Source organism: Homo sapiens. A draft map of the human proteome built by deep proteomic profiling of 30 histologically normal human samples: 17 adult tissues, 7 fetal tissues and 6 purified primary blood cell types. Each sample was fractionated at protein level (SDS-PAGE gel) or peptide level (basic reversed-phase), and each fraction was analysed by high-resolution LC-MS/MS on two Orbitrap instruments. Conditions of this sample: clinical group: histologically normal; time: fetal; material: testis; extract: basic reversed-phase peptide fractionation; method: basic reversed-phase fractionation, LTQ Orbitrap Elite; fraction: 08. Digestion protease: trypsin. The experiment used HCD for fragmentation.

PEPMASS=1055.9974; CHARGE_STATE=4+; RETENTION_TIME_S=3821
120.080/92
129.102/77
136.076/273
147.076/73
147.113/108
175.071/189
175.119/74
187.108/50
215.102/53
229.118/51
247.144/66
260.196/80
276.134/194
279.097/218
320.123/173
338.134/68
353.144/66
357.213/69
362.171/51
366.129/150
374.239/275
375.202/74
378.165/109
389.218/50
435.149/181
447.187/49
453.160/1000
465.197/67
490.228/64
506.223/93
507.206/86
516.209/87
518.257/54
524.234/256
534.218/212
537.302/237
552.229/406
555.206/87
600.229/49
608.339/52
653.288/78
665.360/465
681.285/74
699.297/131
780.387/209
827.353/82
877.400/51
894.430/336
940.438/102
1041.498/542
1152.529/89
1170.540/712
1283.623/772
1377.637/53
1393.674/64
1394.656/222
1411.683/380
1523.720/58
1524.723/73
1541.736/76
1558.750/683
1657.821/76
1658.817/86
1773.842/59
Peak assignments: 147.113 y1 +K, 260.196 y2 +I, 374.239 y3 +N, 537.302 y4 +Y, 608.339 y5 +A, 665.360 y6 +G, 780.387 y7 +D, 894.430 y8 +N, 1041.498 y9 +F, 1170.540 y10 +E, 1411.683 y12 +QL, 1558.750 y13 +F, 1657.821 y14 +V, 1283.623 b11, 129.102 y1-18, 357.213 y3-17, 877.400 y8-17, 1152.529 y10-18, 1393.674 y12-18, 1394.656 y12-17, 1541.736 y13-17, 1524.723 b14-18, 147.076 SS-28 internal, 175.071 SS internal, 187.108 DV-28 internal, 215.102 DV internal, 229.118 LD internal, 247.144 VF internal, 276.134 FQ internal, 279.097 YD internal, 320.123 SSY-18 internal, 338.134 SSY internal, 362.171 DVF internal, 366.129 SYD internal, 375.202 VFQ internal, 378.165 YDV internal, 389.218 FQL internal, 453.160 SSYD internal, 465.197 SYDV internal, 490.228 DVFQ internal, 518.257 FQLE internal, 120.080 immonium F, 136.076 immonium Y, 1658.817 y14+i
Best hit: (+42.01)-GEHGFIGC(+57.02)RKVTGTLDANRSSYDVFQLEFNDGAYNIK, very likely, 90%
Molecular formula: C185H278N52O60S | Precursor error: -9.9 ppm | Share of listed intensity explained: 79% | Cleavages seen: 14 of 36 | Taxon: Homo sapiens | Precursor neutral mass: 4219.960 Da | Residues whose order the peaks leave open: G1-V11, T12-D23, Q26-L27